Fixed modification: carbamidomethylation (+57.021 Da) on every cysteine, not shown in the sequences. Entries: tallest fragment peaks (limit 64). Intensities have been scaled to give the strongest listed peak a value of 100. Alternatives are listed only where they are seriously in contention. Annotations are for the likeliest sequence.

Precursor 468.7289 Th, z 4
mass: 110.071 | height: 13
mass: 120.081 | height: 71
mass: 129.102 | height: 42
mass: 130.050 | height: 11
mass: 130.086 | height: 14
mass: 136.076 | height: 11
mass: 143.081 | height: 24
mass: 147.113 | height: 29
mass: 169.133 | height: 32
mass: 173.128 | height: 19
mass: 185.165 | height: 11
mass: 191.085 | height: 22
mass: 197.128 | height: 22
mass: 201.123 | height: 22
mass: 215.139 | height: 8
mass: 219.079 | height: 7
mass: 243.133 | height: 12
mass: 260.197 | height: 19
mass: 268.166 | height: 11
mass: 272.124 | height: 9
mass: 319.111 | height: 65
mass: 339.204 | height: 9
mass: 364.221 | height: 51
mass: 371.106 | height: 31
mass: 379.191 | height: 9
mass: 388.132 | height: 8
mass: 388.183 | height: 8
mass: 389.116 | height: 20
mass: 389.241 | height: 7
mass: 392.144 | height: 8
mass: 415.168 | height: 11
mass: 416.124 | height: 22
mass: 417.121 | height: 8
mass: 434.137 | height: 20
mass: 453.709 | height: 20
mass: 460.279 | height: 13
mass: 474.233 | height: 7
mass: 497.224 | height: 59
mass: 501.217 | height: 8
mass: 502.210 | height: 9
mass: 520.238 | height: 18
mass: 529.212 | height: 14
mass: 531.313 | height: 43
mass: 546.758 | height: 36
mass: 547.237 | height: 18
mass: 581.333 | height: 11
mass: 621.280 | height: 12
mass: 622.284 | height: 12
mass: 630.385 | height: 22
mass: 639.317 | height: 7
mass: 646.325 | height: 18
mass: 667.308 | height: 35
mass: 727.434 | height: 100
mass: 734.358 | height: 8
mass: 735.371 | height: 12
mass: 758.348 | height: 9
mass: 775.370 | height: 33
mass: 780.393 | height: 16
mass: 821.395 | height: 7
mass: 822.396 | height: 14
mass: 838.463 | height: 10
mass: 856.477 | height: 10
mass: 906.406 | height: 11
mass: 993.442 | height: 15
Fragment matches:
120.08 imm F
129.10 y1-H2O
130.09 y1-NH3
147.11 y1
388.18 y6++
392.14 internal-FED
453.71 y7++
497.22 y8++
520.24 b4
546.76 y9++
639.32 a5
646.33 y5
667.31 b5
758.35 y6-NH3
775.37 y6
780.39 b6
906.41 y7
993.44 y8
Peptide: KFEDFLVSMENNRDK [firm, 99%]
Monoisotopic mass: 1870.8883 Da; Precursor error: -1.0 ppm; Matched intensity: 35%; Protein: Spectrin beta chain, erythrocytic (Sptb, P15508); Location: 1201-1215; Order not fixed by the main ion series: K1-D4, N11-D14

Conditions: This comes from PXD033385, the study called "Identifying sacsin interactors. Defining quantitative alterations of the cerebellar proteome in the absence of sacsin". Species in the dataset: Homo sapiens and Mus musculus. Sample details: strain: C57BL/6; material: cerebellum; genotype: Sacs knockout; extract: whole tissue lysate (8 M urea); method: Orbitrap Exploris 480. Peptides were generated by digestion with trypsin. MS2 fragmentation method: HCD.